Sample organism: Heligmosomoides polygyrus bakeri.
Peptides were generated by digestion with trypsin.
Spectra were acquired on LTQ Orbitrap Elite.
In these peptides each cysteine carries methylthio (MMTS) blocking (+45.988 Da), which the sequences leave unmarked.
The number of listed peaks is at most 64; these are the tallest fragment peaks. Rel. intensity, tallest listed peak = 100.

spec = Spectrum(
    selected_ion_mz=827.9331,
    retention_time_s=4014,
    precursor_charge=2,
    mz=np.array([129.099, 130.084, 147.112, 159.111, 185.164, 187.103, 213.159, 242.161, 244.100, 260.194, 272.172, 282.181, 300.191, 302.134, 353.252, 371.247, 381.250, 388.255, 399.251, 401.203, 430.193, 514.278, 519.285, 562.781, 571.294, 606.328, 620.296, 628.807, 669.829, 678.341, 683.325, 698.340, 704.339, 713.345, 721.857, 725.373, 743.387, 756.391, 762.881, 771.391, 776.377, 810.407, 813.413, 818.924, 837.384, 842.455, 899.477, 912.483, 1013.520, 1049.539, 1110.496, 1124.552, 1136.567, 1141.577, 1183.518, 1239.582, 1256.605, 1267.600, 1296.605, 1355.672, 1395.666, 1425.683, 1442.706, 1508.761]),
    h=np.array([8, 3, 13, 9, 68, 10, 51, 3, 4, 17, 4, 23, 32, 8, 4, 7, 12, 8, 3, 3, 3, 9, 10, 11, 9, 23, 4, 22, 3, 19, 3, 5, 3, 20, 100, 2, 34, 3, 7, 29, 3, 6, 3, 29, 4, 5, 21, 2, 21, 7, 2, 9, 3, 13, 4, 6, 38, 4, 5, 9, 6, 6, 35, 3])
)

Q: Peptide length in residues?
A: Its length is 15 residues.

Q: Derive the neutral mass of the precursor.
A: Mass (neutral) 1653.852 Da, computed as (m/z − 1.00728) × 2.

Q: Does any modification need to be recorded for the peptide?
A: Nope.

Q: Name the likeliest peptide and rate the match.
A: IVSVDQNGVHSMQLK
Estimated confidence: confident, 99%

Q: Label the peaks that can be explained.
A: 147.11 -> y(1), 260.19 -> y(2), 388.26 -> y(3), 606.33 -> y(5), 743.39 -> y(6), 842.46 -> y(7), 899.48 -> y(8), 1013.52 -> y(9), 1141.58 -> y(10), 571.29 -> y(10)²⁺, 1256.61 -> y(11), 628.81 -> y(11)²⁺, 1355.67 -> y(12), 678.34 -> y(12)²⁺, 1442.71 -> y(13), 721.86 -> y(13)²⁺, 771.39 -> y(14)²⁺, 213.16 -> b(2), 300.19 -> b(3), 756.39 -> b(7), 813.41 -> b(8), 912.48 -> b(9), 1049.54 -> b(10), 1136.57 -> b(11), 1267.60 -> b(12), 1395.67 -> b(13), 698.34 -> b(13)²⁺, 1508.76 -> b(14), 130.08 -> y(1)-NH3, 725.37 -> y(6)-H2O, 1124.55 -> y(10)-NH3, 562.78 -> y(10)-NH3²⁺, 1239.58 -> y(11)-NH3, 620.30 -> y(11)-NH3²⁺, 669.83 -> y(12)-NH3²⁺, 1425.68 -> y(13)-NH3, 713.35 -> y(13)-NH3²⁺, 762.88 -> y(14)-NH3²⁺, 282.18 -> b(3)-H2O, 381.25 -> b(4)-H2O, 185.16 -> a(2), 818.92 -> p-H2O²⁺, 302.13 -> int SVD, 401.20 -> int VSVD, 430.19 -> int SVDQ

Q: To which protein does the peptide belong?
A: LLGL domain-containing protein (HPBE_LOCUS19016, A0A183GAH0), residues 309 to 323 (not unique: other genes encoding it, 1).

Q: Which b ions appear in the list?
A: b2, b3, b7, b8, b9, b10, b11, b12, b13 and b14.

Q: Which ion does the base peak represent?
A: The peak at m/z 721.857 is the ion y(13)²⁺, which here means the last 13 residues (SVDQNGVHSMQLK), charge 2+.

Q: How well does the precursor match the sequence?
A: The expected m/z is 827.9327, making the error +0.5 ppm.